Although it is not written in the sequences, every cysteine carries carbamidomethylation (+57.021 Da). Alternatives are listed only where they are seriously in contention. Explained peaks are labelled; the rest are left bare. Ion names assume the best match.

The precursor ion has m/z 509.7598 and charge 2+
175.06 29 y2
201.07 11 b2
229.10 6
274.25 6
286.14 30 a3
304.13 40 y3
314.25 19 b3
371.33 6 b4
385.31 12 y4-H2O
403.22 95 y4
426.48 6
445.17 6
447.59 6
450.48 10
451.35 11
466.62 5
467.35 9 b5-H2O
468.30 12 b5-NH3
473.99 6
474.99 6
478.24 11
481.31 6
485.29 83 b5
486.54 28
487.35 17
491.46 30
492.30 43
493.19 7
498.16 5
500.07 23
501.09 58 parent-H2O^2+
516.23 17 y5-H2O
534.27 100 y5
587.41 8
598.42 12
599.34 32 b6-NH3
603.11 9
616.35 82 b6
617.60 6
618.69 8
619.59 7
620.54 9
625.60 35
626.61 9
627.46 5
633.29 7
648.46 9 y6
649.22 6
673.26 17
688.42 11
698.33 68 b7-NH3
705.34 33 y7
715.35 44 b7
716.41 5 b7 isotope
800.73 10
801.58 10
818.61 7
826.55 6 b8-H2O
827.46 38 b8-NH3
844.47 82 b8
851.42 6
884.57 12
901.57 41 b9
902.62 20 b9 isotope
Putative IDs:
#1 SLLGNMVEGV, probability 0.99
Mods: none | Organism: Bacillus subtilis | Cleavage: one end was not made by the enzyme | Residues the ladder does not order: S1-L2

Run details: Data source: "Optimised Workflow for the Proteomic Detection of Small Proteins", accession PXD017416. This sample is of Bacillus subtilis subsp. subtilis str. 168 origin. The sample: strain: 168 trp+; material: cells (intracellular proteins); extract: Arg-C digest; method: LTQ Orbitrap Elite, CID. Fragmentation | CID. MS2 resolution: low (0.5 m/z tolerance).